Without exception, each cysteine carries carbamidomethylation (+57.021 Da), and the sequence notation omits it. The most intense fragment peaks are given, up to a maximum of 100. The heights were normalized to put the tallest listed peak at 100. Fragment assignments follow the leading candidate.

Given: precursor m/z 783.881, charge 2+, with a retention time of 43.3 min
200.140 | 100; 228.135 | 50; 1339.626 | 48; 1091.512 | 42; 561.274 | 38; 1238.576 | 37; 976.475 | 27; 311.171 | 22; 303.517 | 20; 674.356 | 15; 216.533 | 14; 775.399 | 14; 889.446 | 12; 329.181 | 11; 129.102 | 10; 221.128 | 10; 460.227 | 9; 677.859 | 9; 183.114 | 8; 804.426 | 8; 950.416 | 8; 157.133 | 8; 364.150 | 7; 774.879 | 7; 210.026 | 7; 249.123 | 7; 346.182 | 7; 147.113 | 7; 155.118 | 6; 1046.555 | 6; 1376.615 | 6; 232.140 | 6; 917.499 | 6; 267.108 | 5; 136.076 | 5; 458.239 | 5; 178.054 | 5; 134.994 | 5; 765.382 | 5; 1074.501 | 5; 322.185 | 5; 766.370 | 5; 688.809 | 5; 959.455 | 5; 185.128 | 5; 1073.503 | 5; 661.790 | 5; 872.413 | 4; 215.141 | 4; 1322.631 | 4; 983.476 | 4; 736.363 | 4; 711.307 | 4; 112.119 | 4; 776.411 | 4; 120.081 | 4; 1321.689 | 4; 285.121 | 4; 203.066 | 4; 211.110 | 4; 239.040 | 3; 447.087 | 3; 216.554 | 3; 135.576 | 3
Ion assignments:
mz,ion
232.140,y2+ +GR
346.182,y3+ +N
460.227,y4+ +N
561.274,y5+ +T
674.356,y6+ +I
775.399,y7+ +T
889.446,y8+ +N
976.475,y9+ +S
1091.512,y10+ +D
1238.576,y11+ +F
1339.626,y12+ +T
228.135,b2+ +NI
329.181,b3+ +T
872.413,y8-NH3+
959.455,y9-NH3+
1073.503,y10-H2O+
661.790,y12-NH3++
211.110,b2-NH3+
311.171,b3-H2O+
458.239,b4-H2O+
200.140,a2+
774.879,precursor-H2O++
203.066,int DS
221.128,int TF-CO
249.123,int TF
364.150,int TFD
120.081,F immonium
1074.501,y10-H2O+ M+1
What it could be:
1) NITFDSNTITNNGR (prob. 99%)
Modified residues: none | Theoretical neutral mass: 1565.7434 Da | Intensity explained: 70% | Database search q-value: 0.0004 | Neutral mass: 1565.747 Da

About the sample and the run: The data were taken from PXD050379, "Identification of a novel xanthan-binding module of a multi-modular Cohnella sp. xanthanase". Sample: Cohnella sp. Sample details: strain: 56 VKM B-36720; genome: JAZDQE000000000; material: culture supernatant (secretome); extract: in-gel tryptic digest. The proteins had been digested by trypsin. These are HCD spectra acquired on Q Exactive HF.